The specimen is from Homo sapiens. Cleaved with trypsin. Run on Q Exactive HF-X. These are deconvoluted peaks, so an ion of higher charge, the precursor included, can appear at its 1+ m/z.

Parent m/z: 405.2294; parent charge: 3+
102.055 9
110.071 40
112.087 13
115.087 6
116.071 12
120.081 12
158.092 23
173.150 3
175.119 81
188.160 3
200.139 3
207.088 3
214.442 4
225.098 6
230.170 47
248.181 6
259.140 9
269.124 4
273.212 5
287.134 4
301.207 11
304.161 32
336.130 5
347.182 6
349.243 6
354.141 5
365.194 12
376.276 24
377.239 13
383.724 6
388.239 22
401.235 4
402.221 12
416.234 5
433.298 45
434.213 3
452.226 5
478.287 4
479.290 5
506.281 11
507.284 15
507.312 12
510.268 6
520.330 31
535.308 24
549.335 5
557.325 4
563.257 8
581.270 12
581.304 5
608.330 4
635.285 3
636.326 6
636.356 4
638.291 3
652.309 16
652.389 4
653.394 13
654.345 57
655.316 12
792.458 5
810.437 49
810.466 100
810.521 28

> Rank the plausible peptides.
NLHSEISGK[TMT6plex], confident

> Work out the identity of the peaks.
[(102.055, "Imm-E"), (110.071, "Imm-H"), (200.139, "a2+"), (230.170, "cleaved tag"), (347.182, "b3-H2O+"), (365.194, "b3+"), (376.276, "y1+"), (433.298, "y2+"), (434.213, "b4-H2O+"), (452.226, "b4+"), (520.330, "y3+"), (563.257, "b5-H2O+"), (581.270, "b5+")]

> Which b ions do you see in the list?
b3, b4 and b5.